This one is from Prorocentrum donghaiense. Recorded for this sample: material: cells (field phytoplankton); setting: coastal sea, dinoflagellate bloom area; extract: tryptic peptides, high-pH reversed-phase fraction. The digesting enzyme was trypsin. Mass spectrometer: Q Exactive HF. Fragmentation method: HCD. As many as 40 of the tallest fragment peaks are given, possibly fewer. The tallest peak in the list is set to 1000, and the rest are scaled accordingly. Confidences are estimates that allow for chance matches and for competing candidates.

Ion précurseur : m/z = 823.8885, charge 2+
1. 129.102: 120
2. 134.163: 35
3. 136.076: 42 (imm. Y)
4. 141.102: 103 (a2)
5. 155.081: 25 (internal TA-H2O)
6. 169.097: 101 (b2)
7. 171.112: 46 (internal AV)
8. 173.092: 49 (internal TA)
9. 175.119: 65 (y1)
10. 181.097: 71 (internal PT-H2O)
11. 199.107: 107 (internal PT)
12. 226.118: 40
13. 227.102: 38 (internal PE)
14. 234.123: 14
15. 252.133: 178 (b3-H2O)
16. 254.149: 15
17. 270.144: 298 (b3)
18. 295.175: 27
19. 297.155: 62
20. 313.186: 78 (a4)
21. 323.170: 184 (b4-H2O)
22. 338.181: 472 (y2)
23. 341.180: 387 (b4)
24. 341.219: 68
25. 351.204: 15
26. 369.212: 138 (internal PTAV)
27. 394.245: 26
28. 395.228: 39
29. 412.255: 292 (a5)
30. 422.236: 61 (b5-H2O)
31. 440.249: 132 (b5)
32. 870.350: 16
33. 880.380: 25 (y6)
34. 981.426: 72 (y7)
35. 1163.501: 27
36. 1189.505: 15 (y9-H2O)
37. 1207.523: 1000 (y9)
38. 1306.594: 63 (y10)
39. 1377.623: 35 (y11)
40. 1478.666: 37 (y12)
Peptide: APTAVPETTYYN[+0.9840]YR
Reliability: 99%
Other contenders: none in contention
Elemental formula: C75H107N17O25; Explained intensity: 89%; Order taken from the database: A1-P2, P6-E7, T9-N12